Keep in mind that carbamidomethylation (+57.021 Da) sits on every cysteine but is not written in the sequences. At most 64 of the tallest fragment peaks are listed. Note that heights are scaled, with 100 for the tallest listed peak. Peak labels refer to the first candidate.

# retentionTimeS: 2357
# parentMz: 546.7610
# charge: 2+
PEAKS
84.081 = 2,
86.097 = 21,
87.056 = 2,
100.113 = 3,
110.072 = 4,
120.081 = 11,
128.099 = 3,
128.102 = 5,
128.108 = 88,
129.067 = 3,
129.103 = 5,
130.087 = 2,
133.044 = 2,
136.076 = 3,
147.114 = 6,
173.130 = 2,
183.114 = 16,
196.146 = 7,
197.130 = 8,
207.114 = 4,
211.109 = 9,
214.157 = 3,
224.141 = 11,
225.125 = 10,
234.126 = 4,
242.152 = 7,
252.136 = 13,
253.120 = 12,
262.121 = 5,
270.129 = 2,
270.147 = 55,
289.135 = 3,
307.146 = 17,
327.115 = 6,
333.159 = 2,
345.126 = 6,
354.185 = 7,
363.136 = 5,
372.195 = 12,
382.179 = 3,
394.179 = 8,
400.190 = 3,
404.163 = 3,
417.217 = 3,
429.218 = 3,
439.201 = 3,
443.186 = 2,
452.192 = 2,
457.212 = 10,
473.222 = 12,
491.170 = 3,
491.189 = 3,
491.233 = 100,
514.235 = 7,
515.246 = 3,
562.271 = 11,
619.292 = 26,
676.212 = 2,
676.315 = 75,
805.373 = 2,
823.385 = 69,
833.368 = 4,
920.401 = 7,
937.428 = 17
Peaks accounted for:
ion	m/z
y4	491.233
a1	128.108
y7	676.315
y8	823.385
b2	270.147
y6	619.292
imm(L/I)	86.097
y2	307.146
y9	937.428
b2-18	252.136
b2-17	253.120
y4-18	473.222
imm(F)	120.081
y5	562.271
b4-17	457.212
y3	394.179
y9-17	920.401
a2	242.152
b5-17	514.235
int. PSC-18	327.115
y1	147.114
int. PSC	345.126
y1-18	129.103
int. NF	262.121
int. NF-28	234.126
b3-17	400.190
int. GA	129.067
b3	417.217
y2-18	289.135
imm(N)	87.056
int. FGGA	333.159
y1-17	130.087
imm(C(cam))	133.044
y8-18	805.373
imm(K-17)	84.081
Putative peptide: [Acetyl]-INFGGAPSCK, probability 35%

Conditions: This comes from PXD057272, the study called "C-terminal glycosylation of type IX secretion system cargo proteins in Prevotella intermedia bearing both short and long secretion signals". The sample was obtained from Prevotella intermedia ATCC 25611 = DSM 20706. The sample: strain: ATCC 25611; medium: brain-heart infusion and tryptic soy broth with hemin, vitamin K and cysteine; time: 24 h growth. Proteolysis was carried out with trypsin. What were the spectra measured on? Orbitrap Fusion Lumos.